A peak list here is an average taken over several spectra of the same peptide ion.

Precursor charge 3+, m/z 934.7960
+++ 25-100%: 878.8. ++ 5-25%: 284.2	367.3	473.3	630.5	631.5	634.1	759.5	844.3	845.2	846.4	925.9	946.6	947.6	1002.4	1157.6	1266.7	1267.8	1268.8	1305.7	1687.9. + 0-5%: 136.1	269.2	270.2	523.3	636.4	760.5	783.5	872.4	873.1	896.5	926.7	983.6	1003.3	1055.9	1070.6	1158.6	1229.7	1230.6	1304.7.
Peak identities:
mz,ion
630.5,y6+
759.5,y7+ +E
896.5,y8+ +H
983.6,y9+ +S
1070.6,y10+ +S
1157.6,y11+ +S
1304.7,y12+ +F
844.3,y16++
269.2,b6++
1305.7,b26-H2O++
136.1,immonium Y
631.5,y6+ isotope
760.5,y7+ isotope
1158.6,y11+ isotope
Assignment: GLPPGDGVLFYPGEVFSSSHEPVASTR
Probability: 0.90
Modifications: none | Elemental formula: C127H188N32O40 | Bonds covered: 9 of 26 | Order not shown by the fragments: G1-D6, G7-Y11, P12-V15, P22-R27

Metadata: organism=Zea mays. The peptide ions were fragmented by HCD. Fragment tolerance: 0.5 m/z.